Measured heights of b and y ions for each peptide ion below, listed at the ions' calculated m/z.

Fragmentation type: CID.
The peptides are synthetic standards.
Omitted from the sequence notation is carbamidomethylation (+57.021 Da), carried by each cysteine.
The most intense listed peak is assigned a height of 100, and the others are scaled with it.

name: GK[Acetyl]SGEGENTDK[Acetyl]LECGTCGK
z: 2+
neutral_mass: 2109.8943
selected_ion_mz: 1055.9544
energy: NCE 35
315.166/1 b3,
364.165/8 y3,
372.188/2 b4,
465.213/2 y4,
501.230/12 b5,
522.234/20 y5,
558.252/3 b6,
594.262/1 b11 2+,
682.265/83 y6,
687.294/9 b7,
712.811/3 y12 2+,
715.326/5 b13 2+,
795.341/1 b14 2+,
801.337/6 b8,
811.307/100 y7,
870.364/2 y15 2+,
874.376/2 b16 2+,
898.875/25 y16 2+,
902.385/1 b9,
924.391/92 y8,
942.391/71 y17 2+,
982.902/3 b18 2+,
1017.412/29 b10,
1027.444/3 y18 2+,
1094.497/60 y9,
1187.517/10 b11,
1209.524/26 y10,
1300.602/28 b12,
1310.572/17 y11,
1424.615/64 y12,
1429.644/20 b13,
1553.657/7 y13,
1589.675/16 b14,
1610.678/39 y14,
1646.696/2 b15,
1796.743/3 y16,
1883.775/6 y17,
1907.775/3 b17

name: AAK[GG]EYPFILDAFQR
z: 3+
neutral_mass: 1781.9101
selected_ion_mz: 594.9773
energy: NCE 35
175.119/3 y1,
303.178/10 y2,
375.201/18 y6 2+,
385.219/4 b3,
387.693/5 b6 2+,
431.743/18 y7 2+,
450.246/50 y3,
461.227/12 b7 2+,
505.277/5 y8 2+,
514.262/7 b4,
517.769/50 b8 2+,
521.283/36 y4,
553.803/14 y9 2+,
574.311/44 b9 2+,
631.824/41 b10 2+,
635.335/5 y10 2+,
636.310/100 y5,
667.343/25 b11 2+,
677.325/35 b5,
699.856/3 y11 2+,
740.877/6 b12 2+,
749.394/77 y6,
774.378/2 b6,
804.906/27 b13 2+,
820.925/5 y12 2+,
862.478/15 y7,
921.446/20 b7,
1009.547/1 y8,
1034.531/20 b8

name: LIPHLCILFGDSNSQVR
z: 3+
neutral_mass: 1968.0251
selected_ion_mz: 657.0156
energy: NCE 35
227.175/9 b2,
274.187/13 y2,
345.680/3 y6 2+,
367.705/4 b6 2+,
402.246/14 y3,
403.194/4 y7 2+,
424.247/19 b7 2+,
431.704/12 y8 2+,
461.287/2 b4,
480.789/40 b8 2+,
489.278/29 y4,
505.239/46 y9 2+,
554.323/43 b9 2+,
561.781/16 y10 2+,
574.371/5 b5,
582.834/31 b10 2+,
603.321/29 y5,
618.323/6 y11 2+,
640.347/32 b11 2+,
683.863/15 b12 2+,
690.353/26 y6,
698.338/2 y12 2+,
734.402/17 b6,
740.884/27 b13 2+,
754.880/3 y13 2+,
784.401/7 b14 2+,
805.380/33 y7,
847.486/39 b7,
848.430/46 b15 2+,
862.401/100 y8,
871.936/87 y15 2+,
897.964/50 b16 2+,
928.478/1 y16 2+,
960.570/48 b8,
1009.470/46 y9,
1107.638/16 b9,
1122.554/3 y10,
1164.660/4 b10,
1279.687/2 b11

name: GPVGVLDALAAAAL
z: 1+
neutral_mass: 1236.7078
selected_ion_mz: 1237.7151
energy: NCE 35
523.324/2 b6,
638.351/4 b7,
709.388/4 b8,
822.472/9 b9,
893.509/16 b10,
964.546/34 b11,
1035.583/68 b12,
1106.620/100 b13

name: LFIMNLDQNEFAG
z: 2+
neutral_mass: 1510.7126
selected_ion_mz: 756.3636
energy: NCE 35
261.160/15 b2,
294.145/15 y3,
374.244/17 b3,
423.187/4 y4,
505.284/23 b4,
537.230/11 y5,
619.327/15 b5,
665.289/17 y6,
732.411/100 b6,
780.316/49 y7,
847.438/21 b7,
893.400/13 y8,
975.497/15 b8,
1007.443/34 y9,
1089.540/13 b9,
1138.483/21 y10,
1218.582/77 b10,
1365.651/4 b11

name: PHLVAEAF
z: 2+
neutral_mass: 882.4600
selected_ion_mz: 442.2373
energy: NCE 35
166.086/59 y1,
235.119/10 b2,
237.123/46 y2,
324.179/2 b6 2+,
348.203/11 b3,
359.698/29 b7 2+,
366.166/6 y3,
393.711/1 y7 2+,
447.271/4 b4,
518.309/14 b5,
536.271/6 y5,
647.351/61 b6,
649.356/2 y6,
718.388/100 b7

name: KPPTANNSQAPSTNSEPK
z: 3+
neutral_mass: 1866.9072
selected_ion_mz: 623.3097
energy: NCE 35
226.155/2 b2,
244.166/6 y2,
362.193/1 b7 2+,
405.709/5 b8 2+,
430.211/91 y8 2+,
460.240/6 y4,
465.730/26 y9 2+,
469.738/13 b9 2+,
495.293/1 b5,
505.257/39 b10 2+,
529.759/2 y10 2+,
553.783/3 b11 2+,
573.275/3 y11 2+,
574.283/5 y5,
597.299/4 b12 2+,
609.336/21 b6,
647.823/1 b13 2+,
675.331/4 y6,
687.318/1 y13 2+,
704.844/1 b14 2+,
723.378/3 b7,
748.360/2 b15 2+,
762.363/7 y7,
810.410/13 b8,
812.882/13 b16 2+,
821.887/2 y16 2+,
859.416/100 y8,
861.408/7 b17 2+,
870.413/1 y17 2+,
930.453/21 y9,
938.469/11 b9,
1009.506/34 b10,
1058.511/2 y10